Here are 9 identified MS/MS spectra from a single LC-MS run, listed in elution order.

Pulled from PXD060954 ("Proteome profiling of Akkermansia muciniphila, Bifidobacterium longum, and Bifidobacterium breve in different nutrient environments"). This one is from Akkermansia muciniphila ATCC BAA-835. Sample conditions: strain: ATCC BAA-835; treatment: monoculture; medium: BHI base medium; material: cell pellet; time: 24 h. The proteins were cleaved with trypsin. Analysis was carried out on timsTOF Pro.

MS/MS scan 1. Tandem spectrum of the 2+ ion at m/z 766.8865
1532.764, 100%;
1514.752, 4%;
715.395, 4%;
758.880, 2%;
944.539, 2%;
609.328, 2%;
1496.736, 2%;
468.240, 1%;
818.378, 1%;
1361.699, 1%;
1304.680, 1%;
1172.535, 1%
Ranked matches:
1) NGGSSWTKPQEITK (90%)
Ions assigned: 609.328 [y10²⁺]; 715.395 [y6]; 818.378 [b8]; 944.539 [y8]; 1172.535 [b11]; 1304.680 [y11]; 1361.699 [y12]; 1532.764 [precursor]

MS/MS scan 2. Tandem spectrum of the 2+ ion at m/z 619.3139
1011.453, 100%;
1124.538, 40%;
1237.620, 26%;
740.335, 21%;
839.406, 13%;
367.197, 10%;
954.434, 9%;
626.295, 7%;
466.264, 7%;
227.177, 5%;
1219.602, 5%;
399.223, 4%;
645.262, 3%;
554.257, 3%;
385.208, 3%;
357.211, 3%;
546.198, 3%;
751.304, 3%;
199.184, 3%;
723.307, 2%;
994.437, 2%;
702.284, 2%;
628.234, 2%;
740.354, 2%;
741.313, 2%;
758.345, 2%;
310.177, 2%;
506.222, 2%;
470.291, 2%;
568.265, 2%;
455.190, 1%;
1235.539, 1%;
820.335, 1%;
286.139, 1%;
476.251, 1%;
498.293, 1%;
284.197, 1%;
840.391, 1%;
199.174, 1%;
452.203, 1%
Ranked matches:
1) IIGDVNC[Carbamidomethyl]VGYK (99%)
Ions assigned: 227.177 [b2]; 284.197 [b3]; 286.139 [internal IGD]; 310.177 [y2]; 367.197 [y3]; 385.208 [internal IGDV]; 399.223 [b4]; 466.264 [y4]; 498.293 [b5]; 554.257 [y10-NH3²⁺]; 626.295 [y5]; 723.307 [y6-NH3]; 740.335 [y6]; 839.406 [y7]; 954.434 [y8]; 994.437 [y9-NH3]; 1011.453 [y9]; 1124.538 [y10]; 1237.620 [precursor]

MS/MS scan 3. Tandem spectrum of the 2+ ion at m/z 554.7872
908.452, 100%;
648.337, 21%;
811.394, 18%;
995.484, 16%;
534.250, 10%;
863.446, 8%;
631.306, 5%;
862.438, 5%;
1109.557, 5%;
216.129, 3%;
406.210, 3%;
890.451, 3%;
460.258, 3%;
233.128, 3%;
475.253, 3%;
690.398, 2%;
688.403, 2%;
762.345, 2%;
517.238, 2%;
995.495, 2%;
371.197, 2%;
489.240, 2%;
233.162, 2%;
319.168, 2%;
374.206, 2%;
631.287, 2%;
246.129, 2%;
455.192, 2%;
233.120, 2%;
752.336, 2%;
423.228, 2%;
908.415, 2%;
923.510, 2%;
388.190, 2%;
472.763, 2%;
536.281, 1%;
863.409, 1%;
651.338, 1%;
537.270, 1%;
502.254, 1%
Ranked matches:
1) ISPYLEQMK (99%)
Ions assigned: 374.206 [internal PYL]; 406.210 [y3]; 489.240 [y8-H2O²⁺]; 517.238 [y4-H2O]; 534.250 [internal YLEQ]; 631.306 [y5-NH3]; 648.337 [y5]; 762.345 [internal PYLEQM]; 811.394 [y6]; 908.452 [y7]; 995.484 [y8]

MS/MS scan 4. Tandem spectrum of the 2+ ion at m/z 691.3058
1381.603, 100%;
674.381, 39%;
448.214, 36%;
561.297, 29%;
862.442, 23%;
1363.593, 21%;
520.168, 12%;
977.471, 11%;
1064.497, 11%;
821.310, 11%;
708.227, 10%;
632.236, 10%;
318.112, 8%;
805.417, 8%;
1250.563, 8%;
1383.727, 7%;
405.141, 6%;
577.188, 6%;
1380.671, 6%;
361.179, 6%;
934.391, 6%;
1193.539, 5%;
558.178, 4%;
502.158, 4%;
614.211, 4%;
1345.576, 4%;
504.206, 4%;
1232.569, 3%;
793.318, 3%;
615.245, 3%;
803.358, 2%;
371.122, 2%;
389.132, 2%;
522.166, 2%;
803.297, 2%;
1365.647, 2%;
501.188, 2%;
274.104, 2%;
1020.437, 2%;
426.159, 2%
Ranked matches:
1) MGESDGMLISADR (99%)
Ions assigned: 274.104 [internal GES]; 318.112 [b3]; 361.179 [y3]; 405.141 [b4]; 448.214 [y4]; 502.158 [b5-H2O]; 520.168 [b5]; 561.297 [y5]; 577.188 [b6]; 674.381 [y6]; 708.227 [b7]; 793.318 [a8]; 803.297 [b8-H2O]; 805.417 [y7]; 821.310 [b8]; 862.442 [y8]; 934.391 [b9]; 977.471 [y9]; 1064.497 [y10]; 1193.539 [y11]; 1250.563 [y12]; 1381.603 [precursor]

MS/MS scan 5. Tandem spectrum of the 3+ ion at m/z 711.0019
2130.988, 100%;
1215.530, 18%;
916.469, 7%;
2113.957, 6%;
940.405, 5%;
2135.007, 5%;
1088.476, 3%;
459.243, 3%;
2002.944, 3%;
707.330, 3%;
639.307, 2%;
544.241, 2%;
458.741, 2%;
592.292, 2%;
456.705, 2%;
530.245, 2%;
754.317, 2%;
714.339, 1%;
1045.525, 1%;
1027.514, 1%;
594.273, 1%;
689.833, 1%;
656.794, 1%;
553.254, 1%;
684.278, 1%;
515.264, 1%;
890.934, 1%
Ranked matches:
1) GASHYTHWFQPLNGSTAEK (90%)
Ions assigned: 458.741 [y9²⁺]; 544.241 [b9²⁺]; 592.292 [y6]; 639.307 [y16³⁺]; 656.794 [b11²⁺]; 754.317 [b7]; 916.469 [y9]; 940.405 [b8]; 1027.514 [y10-NH3]; 1215.530 [b10]; 2002.944 [y17]; 2130.988 [precursor]

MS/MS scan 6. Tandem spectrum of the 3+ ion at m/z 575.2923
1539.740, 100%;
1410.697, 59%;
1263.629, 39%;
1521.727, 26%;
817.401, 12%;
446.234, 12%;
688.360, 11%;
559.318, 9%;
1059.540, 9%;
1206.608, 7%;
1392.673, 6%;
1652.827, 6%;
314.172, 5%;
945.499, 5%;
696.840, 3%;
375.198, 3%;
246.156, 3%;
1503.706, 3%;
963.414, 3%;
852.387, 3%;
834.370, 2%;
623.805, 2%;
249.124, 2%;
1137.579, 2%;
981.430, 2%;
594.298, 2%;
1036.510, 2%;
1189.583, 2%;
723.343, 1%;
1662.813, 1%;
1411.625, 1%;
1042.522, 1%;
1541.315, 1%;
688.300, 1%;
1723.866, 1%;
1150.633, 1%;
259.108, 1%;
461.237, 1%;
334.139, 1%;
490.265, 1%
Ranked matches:
1) AIEFGFNKEELAEAR (99%)
Ions assigned: 246.156 [y2]; 314.172 [b3]; 334.139 [internal EFG]; 375.198 [y3]; 446.234 [y4]; 461.237 [b4]; 559.318 [y5]; 623.805 [y11-NH3²⁺]; 688.360 [y6]; 817.401 [y7]; 945.499 [y8]; 1036.510 [b9]; 1042.522 [y9-NH3]; 1059.540 [y9]; 1189.583 [y10-NH3]; 1206.608 [y10]; 1263.629 [y11]; 1410.697 [y12]; 1521.727 [y13-H2O]; 1539.740 [y13]; 1652.827 [y14]; 1723.866 [precursor]

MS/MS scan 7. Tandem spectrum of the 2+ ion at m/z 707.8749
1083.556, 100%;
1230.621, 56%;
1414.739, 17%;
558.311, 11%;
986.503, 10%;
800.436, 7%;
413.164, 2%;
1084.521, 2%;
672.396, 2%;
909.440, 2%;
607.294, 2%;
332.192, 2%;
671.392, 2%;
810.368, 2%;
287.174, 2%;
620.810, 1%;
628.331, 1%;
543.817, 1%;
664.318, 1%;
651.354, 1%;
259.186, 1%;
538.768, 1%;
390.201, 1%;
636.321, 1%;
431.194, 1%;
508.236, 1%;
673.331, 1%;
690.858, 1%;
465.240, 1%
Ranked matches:
1) AIFPGEELHFVR (99%)
Ions assigned: 332.192 [b3]; 413.164 [internal PGEE]; 465.240 [y7²⁺]; 558.311 [y4]; 607.294 [y10-NH3²⁺]; 620.810 [b11²⁺]; 671.392 [y5]; 800.436 [y6]; 986.503 [y8]; 1083.556 [y9]; 1230.621 [y10]; 1414.739 [precursor]

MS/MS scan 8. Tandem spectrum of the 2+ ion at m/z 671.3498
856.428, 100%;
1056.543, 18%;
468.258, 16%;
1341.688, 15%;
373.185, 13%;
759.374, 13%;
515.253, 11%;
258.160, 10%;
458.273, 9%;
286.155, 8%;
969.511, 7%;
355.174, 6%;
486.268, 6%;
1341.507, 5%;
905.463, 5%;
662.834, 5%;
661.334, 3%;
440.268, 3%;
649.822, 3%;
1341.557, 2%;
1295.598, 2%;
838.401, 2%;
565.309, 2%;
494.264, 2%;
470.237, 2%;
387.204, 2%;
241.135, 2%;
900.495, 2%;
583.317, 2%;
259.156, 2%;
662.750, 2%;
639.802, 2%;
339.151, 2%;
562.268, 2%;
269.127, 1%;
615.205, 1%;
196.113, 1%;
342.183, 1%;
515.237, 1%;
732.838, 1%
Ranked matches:
1) WVSLPPFPGEGR (90%)
Ions assigned: 258.160 [a2]; 286.155 [b2]; 355.174 [b3-H2O]; 373.185 [b3]; 458.273 [a4]; 468.258 [b4-H2O]; 486.268 [b4]; 515.253 [y5]; 565.309 [b5-H2O]; 583.317 [b5]; 662.834 [precursor-NH3²⁺]; 759.374 [y7]; 856.428 [y8]; 969.511 [y9]; 1056.543 [y10]; 1341.688 [precursor]

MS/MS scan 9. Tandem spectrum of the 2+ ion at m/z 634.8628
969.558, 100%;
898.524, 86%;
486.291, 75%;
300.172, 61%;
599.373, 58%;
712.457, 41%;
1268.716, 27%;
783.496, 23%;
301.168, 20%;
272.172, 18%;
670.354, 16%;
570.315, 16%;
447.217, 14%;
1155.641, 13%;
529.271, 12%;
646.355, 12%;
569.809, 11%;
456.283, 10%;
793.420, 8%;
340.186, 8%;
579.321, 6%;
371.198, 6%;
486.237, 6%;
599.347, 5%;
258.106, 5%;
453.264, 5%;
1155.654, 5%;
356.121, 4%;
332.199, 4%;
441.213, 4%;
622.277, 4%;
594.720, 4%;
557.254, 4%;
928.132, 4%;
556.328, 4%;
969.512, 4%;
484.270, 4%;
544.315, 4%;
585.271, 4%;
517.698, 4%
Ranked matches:
1) LWADALLPEIK (99%)
Ions assigned: 258.106 [internal ADA]; 272.172 [a2]; 300.172 [b2]; 340.186 [internal LPE]; 486.237 [b4]; 486.291 [y4]; 569.809 [y10-NH3²⁺]; 599.373 [y5]; 670.354 [b6]; 712.457 [y6]; 783.496 [y7]; 898.524 [y8]; 969.558 [y9]; 1155.641 [y10]; 1268.716 [precursor]